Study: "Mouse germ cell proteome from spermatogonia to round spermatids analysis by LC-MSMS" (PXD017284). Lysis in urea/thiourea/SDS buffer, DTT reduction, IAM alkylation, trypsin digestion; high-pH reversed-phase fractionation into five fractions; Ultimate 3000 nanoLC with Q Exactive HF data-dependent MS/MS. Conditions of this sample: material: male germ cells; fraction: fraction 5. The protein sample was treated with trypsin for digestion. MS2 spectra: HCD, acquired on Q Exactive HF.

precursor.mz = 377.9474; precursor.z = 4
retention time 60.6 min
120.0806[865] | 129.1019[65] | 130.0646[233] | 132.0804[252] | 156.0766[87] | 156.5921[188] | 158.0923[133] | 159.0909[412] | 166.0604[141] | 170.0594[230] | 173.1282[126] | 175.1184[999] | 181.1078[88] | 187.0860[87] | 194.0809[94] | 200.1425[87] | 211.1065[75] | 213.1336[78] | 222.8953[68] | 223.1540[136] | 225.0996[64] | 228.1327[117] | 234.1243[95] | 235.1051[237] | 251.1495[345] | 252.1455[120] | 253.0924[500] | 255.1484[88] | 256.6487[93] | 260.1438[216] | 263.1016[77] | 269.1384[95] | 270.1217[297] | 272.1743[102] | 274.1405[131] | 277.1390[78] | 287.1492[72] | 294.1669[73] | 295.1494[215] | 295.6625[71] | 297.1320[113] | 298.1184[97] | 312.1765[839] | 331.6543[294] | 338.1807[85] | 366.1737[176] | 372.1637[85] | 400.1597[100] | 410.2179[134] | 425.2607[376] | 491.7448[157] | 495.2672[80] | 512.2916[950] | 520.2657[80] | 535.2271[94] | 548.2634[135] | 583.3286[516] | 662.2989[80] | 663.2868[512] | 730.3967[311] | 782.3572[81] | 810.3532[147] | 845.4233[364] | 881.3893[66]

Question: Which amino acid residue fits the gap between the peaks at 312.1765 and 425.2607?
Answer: Taking the difference yields 113.0842, in agreement with leucine or isoleucine (L/I), residue mass 113.0841.

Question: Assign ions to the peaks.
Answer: 175.1184 y1, 512.2916 y4, 120.0806 imm. F, 312.1765 y2, 583.3286 y5, 253.0924 HD internal, 159.0909 imm. W, 425.2607 y3, 845.4233 y7, 251.1495 LH internal, 730.3967 y6, 235.1051 DF-CO internal, 295.1494 y2-NH3, 156.5921 y2²⁺, 366.1737 LHD internal, 491.7448 y8²⁺, 223.1540 LH-CO internal, 158.0923 y1-NH3, 228.1327 b2, 400.1597 HDF internal, 256.6487 y4²⁺, 338.1807 SLH internal, 495.2672 y4-NH3, 213.1336 y3²⁺, 263.1016 DF internal, 211.1065 b2-NH3, 294.1669 y2-H2O, 225.0996 HD-CO internal

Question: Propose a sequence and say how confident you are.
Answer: VQWLHDFASLHR
Posterior probability: 0.99
Other candidates: none

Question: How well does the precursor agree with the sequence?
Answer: We calculate m/z 377.9494, so the error is -5.2 ppm.

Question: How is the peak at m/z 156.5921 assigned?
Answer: m/z 156.5921 represents y2²⁺, namely the last 2 residues (HR), charge 2+.

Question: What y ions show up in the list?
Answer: y1, y2, y3, y4, y5, y6, y7 and y8.